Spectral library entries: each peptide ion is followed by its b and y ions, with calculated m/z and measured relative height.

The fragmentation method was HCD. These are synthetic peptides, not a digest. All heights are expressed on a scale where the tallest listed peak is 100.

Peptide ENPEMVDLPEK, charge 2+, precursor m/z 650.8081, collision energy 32
<pre>
- 147.113 Th / 18 [y1]
- 244.093 Th / 26 [b2]
- 276.155 Th / 6 [y2]
- 341.146 Th / 2 [b3]
- 373.208 Th / 100 [y3]
- 470.188 Th / 4 [b4]
- 486.292 Th / 52 [y4]
- 529.265 Th / 91 [y9++]
- 601.319 Th / 36 [y5]
- 700.388 Th / 40 [y6]
- 831.428 Th / 76 [y7]
- 960.471 Th / 38 [y8]
- 1057.523 Th / 59 [y9]
</pre>

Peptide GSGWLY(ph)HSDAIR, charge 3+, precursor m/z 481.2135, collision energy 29
<pre>
- 145.061 Th / 12 [b2]
- 175.119 Th / 8 [y1]
- 288.203 Th / 2 [y2]
- 349.683 Th / 12 [y6++]
- 359.240 Th / 12 [y3]
- 388.162 Th / 2 [b4]
- 471.197 Th / 50 [y7++]
- 474.267 Th / 9 [y4]
- 527.740 Th / 100 [y8++]
- 561.299 Th / 21 [y5]
- 620.779 Th / 25 [y9++]
- 649.290 Th / 45 [y10++]
- 698.358 Th / 18 [y6]
- 941.388 Th / 13 [y7]
- 1054.472 Th / 5 [y8]
</pre>

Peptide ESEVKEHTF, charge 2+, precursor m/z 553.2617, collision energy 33
<pre>
- 166.086 Th / 54 [y1]
- 217.082 Th / 77 [b2]
- 267.134 Th / 94 [y2]
- 331.169 Th / 6 [y5++]
- 346.124 Th / 59 [b3]
- 380.703 Th / 24 [y6++]
- 404.193 Th / 51 [y3]
- 420.198 Th / 32 [b7++]
- 445.193 Th / 10 [b4]
- 470.722 Th / 65 [b8++]
- 488.740 Th / 36 [y8++]
- 533.235 Th / 24 [y4]
- 661.330 Th / 100 [y5]
- 702.330 Th / 16 [b6]
- 760.399 Th / 60 [y6]
- 839.389 Th / 36 [b7]
- 889.441 Th / 46 [y7]
- 940.437 Th / 15 [b8]
- 976.473 Th / 11 [y8]
</pre>

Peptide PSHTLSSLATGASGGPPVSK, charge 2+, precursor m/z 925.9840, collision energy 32
<pre>
- 234.145 Th / 18 [y2]
- 322.151 Th / 16 [b3]
- 423.199 Th / 53 [b4]
- 430.266 Th / 28 [y4]
- 527.319 Th / 93 [y5]
- 536.283 Th / 40 [b5]
- 584.340 Th / 41 [y6]
- 623.315 Th / 38 [b6]
- 641.362 Th / 44 [y7]
- 710.347 Th / 34 [b7]
- 728.394 Th / 37 [y8]
- 799.431 Th / 12 [y9]
- 823.431 Th / 13 [b8]
- 833.942 Th / 41 [y18++]
- 856.452 Th / 54 [y10]
- 894.468 Th / 18 [b9]
- 957.500 Th / 69 [y11]
- 995.516 Th / 15 [b10]
- 1028.537 Th / 100 [y12]
- 1141.621 Th / 18 [y13]
- 1228.653 Th / 49 [y14]
- 1315.685 Th / 100 [y15]
- 1324.649 Th / 15 [b15]
- 1428.769 Th / 51 [y16]
- 1529.817 Th / 57 [y17]
</pre>